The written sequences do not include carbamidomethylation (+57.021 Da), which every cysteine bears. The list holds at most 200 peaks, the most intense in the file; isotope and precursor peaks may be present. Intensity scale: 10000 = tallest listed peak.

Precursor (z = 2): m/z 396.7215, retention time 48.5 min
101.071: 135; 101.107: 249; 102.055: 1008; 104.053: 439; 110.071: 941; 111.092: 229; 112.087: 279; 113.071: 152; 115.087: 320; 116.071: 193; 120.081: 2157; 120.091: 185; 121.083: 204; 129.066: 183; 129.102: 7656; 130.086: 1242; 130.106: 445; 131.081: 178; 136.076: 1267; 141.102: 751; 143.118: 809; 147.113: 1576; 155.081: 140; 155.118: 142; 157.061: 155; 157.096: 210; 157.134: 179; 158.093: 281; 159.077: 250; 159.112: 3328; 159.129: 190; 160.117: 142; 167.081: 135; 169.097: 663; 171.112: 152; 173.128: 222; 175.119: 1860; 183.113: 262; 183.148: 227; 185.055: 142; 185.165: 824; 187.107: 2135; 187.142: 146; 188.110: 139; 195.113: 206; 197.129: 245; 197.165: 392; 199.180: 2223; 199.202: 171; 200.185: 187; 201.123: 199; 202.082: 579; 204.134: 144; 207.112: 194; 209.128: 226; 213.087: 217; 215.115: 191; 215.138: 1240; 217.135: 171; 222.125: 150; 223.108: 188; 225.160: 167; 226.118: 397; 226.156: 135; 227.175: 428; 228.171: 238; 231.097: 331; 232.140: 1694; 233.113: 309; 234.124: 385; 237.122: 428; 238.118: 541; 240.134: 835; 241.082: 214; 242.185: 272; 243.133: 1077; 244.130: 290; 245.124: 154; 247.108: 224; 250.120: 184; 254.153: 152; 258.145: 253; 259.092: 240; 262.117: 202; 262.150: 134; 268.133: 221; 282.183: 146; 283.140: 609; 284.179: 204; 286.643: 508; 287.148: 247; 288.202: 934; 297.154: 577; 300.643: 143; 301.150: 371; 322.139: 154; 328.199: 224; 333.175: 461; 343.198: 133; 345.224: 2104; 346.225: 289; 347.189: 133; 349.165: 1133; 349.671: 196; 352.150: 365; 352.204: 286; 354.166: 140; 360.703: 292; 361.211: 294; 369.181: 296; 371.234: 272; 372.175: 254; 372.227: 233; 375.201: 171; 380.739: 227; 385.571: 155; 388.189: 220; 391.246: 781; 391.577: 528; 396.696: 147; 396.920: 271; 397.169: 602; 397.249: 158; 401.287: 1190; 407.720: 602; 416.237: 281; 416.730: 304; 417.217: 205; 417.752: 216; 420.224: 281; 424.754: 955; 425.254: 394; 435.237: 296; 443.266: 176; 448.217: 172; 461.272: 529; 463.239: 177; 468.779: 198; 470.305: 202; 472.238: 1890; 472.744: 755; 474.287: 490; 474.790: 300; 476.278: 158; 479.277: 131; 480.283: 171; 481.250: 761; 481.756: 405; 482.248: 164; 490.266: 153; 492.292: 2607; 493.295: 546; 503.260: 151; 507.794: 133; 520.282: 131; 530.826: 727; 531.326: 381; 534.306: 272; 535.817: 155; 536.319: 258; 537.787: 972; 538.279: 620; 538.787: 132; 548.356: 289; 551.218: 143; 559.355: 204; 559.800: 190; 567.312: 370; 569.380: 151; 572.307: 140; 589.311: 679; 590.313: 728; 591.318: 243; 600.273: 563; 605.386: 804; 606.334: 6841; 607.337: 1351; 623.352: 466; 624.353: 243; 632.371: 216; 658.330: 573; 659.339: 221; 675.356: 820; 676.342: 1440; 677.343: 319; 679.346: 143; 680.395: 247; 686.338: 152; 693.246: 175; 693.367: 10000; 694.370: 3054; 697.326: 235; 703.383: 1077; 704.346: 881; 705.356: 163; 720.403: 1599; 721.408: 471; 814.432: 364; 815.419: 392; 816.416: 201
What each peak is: 175.119 (y1 +R); 232.140 (y2 +G); 345.224 (y3 +L); 492.292 (y4 +F); 606.334 (y5 +N); 693.367 (y6 +S); 347.189 (y6^2); 187.107 (b2 +VS); 301.150 (b3 +N); 448.217 (b4 +F); 158.093 (y1-NH3); 215.115 (y2-NH3); 328.199 (y3-NH3); 589.311 (y5-NH3); 675.356 (y6-H2O); 676.342 (y6-NH3); 169.097 (b2-H2O); 283.140 (b3-H2O); 159.112 (a2); 420.224 (a4); 143.118 (int LG-CO); 171.112 (int LG); 202.082 (int SN); 234.124 (int NF-CO); 262.117 (int NF); 375.201 (int NFL); 112.087 (immonium R-NH3); 120.081 (immonium F); 121.083 (immonium F iso1); 160.117 (a2 iso1); 188.110 (b2 iso1); 346.225 (y3 iso1); 493.295 (y4 iso1); 607.337 (y5 iso1); 677.343 (y6-NH3 iso1); 694.370 (y6 iso1)
Top candidate: VSNFLGR (near certain)
Modified residues: none
Elemental formula: C35H57N11O10
Theoretical neutral mass: 791.4290 Da
Error: -0.7 ppm
Explained intensity: 40%
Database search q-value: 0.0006
Precursor neutral mass: 791.428 Da
Order not shown by the fragments: none

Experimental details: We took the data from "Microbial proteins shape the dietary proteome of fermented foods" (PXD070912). Recorded for this sample: material: tempeh; extract: SDS lysate, S-Trap tryptic peptides. The proteins were cleaved with trypsin. Fragmentation by HCD; spectra measured on Orbitrap Exploris 480.